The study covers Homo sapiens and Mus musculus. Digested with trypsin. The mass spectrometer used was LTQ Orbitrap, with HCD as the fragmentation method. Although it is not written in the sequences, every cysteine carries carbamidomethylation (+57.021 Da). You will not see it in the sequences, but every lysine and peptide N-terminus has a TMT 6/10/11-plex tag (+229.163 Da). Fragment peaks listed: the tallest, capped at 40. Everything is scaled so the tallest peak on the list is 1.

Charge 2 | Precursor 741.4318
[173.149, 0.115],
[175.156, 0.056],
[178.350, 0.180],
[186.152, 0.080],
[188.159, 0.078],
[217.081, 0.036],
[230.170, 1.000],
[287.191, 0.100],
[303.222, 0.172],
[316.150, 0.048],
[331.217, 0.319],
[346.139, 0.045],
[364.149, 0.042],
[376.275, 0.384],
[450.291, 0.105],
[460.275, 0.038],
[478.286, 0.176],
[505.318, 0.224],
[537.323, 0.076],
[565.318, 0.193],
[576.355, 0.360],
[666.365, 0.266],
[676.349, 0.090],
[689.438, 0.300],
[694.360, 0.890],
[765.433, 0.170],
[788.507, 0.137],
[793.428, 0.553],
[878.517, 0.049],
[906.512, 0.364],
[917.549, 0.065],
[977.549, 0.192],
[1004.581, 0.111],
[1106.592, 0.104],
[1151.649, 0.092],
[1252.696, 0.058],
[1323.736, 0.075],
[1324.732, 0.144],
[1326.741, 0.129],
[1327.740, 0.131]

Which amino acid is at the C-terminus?
K (lysine).

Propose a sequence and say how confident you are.
TFSEVLAEK
Confidence: very high

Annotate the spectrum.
[(376.28, "y1"), (505.32, "y2"), (576.36, "y3"), (689.44, "y4"), (788.51, "y5"), (917.55, "y6"), (1004.58, "y7"), (1151.65, "y8"), (331.22, "b1"), (478.29, "b2"), (565.32, "b3"), (694.36, "b4"), (793.43, "b5"), (906.51, "b6"), (977.55, "b7"), (1106.59, "b8"), (460.28, "b2-H2O"), (676.35, "b4-H2O"), (303.22, "a1"), (450.29, "a2"), (537.32, "a3"), (666.37, "a4"), (765.43, "a5"), (878.52, "a6"), (217.08, "int(SE)"), (316.15, "int(SEV)"), (346.14, "int(FSE-H2O)"), (364.15, "int(FSE)"), (230.17, "cleaved tag")]

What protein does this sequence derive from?
Zinc finger CCCH domain-containing protein 11A (ZC3H11A, O75152, Homo sapiens), residues 405 to 413; number of other genes with the same peptide: 1.

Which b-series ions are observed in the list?
b1, b2, b3, b4, b5, b6, b7 and b8.

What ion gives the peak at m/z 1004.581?
The ion y7 gives the peak at m/z 1004.581; it corresponds to the last 7 residues (SEVLAEK), charge 1+.

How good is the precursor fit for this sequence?
The calculated m/z equals 741.4344; accordingly, the error equals -3.5 ppm.